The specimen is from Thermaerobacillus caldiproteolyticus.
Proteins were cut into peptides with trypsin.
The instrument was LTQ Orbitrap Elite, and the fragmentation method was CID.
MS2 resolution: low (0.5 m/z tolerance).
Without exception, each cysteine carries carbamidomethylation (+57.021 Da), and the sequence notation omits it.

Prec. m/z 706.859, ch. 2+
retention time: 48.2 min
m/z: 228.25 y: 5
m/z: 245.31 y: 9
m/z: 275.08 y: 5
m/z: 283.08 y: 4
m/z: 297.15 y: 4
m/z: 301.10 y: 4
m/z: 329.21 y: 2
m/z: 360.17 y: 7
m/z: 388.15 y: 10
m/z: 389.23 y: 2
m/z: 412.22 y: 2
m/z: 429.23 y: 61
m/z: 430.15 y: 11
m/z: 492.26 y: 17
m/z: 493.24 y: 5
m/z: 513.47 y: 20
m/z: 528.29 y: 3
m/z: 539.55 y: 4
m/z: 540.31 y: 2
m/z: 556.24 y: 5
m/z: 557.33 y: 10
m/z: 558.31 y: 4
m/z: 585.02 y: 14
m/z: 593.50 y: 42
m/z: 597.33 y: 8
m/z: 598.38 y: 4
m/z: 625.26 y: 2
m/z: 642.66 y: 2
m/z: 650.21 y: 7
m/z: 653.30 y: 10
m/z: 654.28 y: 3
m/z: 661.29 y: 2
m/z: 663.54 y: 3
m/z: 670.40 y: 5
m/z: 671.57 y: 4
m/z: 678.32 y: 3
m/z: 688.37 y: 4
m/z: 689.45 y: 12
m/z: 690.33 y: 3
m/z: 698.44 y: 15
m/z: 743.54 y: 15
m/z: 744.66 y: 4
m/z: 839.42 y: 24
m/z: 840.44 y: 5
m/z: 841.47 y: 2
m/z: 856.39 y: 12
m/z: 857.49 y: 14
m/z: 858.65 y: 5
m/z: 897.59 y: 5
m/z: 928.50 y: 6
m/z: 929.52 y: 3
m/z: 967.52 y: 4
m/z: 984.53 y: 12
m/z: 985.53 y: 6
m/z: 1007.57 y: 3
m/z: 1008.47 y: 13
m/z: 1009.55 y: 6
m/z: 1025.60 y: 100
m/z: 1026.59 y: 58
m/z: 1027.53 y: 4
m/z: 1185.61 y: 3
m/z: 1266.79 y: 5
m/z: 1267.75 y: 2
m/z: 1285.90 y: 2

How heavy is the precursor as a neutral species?
1411.703 Da. Working: subtract the proton mass 1.00728 from the m/z, then multiply by 2.

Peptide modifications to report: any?
None to report.

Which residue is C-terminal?
Lysine (K)

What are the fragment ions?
[(275.08, "y2 +QK"), (429.23, "y4 +PG"), (557.33, "y5 +K"), (743.54, "y6 +W"), (857.49, "y7 +N"), (928.50, "y8 +A"), (1025.60, "y9 +P"), (513.47, "y9(2+)"), (1185.61, "y10 +C"), (593.50, "y10(2+)"), (678.32, "y12(2+) +GL"), (228.25, "b3 +GGL"), (388.15, "b4 +C"), (556.24, "b6 +PA"), (670.40, "b7 +N"), (856.39, "b8 +W"), (984.53, "b9 +K"), (412.22, "y4-NH3"), (1007.57, "y9-H2O"), (1008.47, "y9-NH3"), (653.30, "b7-NH3"), (967.52, "b9-NH3"), (360.17, "a4"), (528.29, "a6"), (839.42, "b8-NH3 or y7-H2O"), (389.23, "b4 13C"), (430.15, "y4 13C"), (558.31, "y5 13C"), (654.28, "b7-NH3 13C"), (744.66, "y6 13C"), (858.65, "y7 13C"), (929.52, "y8 13C"), (985.53, "b9 13C"), (1009.55, "y9-NH3 13C"), (1026.59, "y9 13C")]

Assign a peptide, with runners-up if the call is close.
GGLCPANWKPGQK
Probability: 99%
Other candidates: nothing close